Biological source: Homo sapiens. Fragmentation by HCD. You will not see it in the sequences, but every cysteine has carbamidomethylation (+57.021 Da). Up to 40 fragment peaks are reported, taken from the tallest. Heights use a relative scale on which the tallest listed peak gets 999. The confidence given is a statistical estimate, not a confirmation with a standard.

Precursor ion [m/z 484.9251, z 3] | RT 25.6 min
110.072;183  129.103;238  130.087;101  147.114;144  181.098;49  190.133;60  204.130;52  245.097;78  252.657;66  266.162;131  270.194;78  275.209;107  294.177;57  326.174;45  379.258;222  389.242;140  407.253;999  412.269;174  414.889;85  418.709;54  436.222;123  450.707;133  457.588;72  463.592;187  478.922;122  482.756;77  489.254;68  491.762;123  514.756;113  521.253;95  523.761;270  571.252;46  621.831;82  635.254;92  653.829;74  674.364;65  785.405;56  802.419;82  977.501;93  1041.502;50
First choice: RLHPM(ox)QFDHKK
Estimated confidence: 99%
Not ruled out: none in contention
Modifications: oxidation on M5 | Monoisotopic mass: 1451.7456 Da | Error: +5.4 ppm | Explained intensity: 82% | Backbone bonds with an ion: 8 of 10 | Species: Homo sapiens
Matched peaks: 147.114 y1, 275.209 y2, 412.269 y3, 674.364 y5, 802.419 y6, 523.761 y8(2+), 270.194 b2, 407.253 b3, 204.130 b3(2+), 252.657 b4(2+), 326.174 b5(2+), 1041.502 b8, 521.253 b8(2+), 653.829 b10(2+), 129.103 y1-H2O, 130.087 y1-NH3, 785.405 y6-NH3, 491.762 y8-CH4SO(2+), 514.756 y8-H2O(2+), 389.242 b3-H2O, 977.501 b8-CH4SO, 379.258 a3, 463.592 p-CH4SO(3+), 478.922 p-H2O(3+), 245.097 int. PM(ox), 266.162 int. HK, 635.254 int. PM(ox)QFD, 110.072 Imm-H